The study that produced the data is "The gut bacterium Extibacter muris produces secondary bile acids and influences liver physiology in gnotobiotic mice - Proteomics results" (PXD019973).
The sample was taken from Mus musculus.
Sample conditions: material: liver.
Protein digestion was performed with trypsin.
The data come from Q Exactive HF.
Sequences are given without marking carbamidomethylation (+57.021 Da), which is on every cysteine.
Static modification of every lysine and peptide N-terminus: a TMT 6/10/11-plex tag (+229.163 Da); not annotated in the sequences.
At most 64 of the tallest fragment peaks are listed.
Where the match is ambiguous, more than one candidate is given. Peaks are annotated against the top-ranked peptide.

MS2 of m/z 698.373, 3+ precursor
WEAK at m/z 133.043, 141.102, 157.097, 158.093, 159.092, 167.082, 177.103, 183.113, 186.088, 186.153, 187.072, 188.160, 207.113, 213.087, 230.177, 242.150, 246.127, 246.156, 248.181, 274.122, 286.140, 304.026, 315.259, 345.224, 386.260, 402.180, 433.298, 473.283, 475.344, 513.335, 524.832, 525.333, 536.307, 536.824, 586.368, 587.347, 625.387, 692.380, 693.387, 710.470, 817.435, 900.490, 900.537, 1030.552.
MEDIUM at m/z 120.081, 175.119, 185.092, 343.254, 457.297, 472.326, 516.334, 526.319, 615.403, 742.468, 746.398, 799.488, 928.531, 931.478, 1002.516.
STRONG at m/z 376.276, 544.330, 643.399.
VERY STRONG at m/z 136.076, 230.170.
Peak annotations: y1+ +R (175.12); y2+ +A (246.16); y3+ +V (345.22); y4+ +Q (473.28); y5+ +L (586.37); y6+ +C (746.40); y7+ +A (817.44); y8+ +N (931.48); y9+ +A (1002.52); b1+ +L (343.25); b2+ +N (457.30); b3+ +S (544.33); b4+ +V (643.40); b5+ +V (742.47); b6+ +G (799.49); b7+ +E (928.53); y1-NH3+ (158.09); b3-H2O+ (526.32); b4-H2O+ (625.39); a1+ (315.26); a3+ (516.33); a4+ (615.40); a7+ (900.54); int. VG (157.10); int. AN (186.09); int. GE (187.07); int. LQ (242.15); int. CL-CO (246.13); int. CL (274.12); int. VGE (286.14); int. CLQ (402.18); imm(C(cam)) (133.04); imm(Y) (136.08); cleaved tag (230.17)
Ranking:
- LNSVVGEYANACLQVAR 99%
PTMs: only the fixed ones
Chemical formula: C87[13C]4H150N25[15N]O28S
Backbone bonds with an ion: 16 of 16
Taxon: Mus musculus
Observed mass: 2092.097 Da
Residues whose order the peaks leave open: none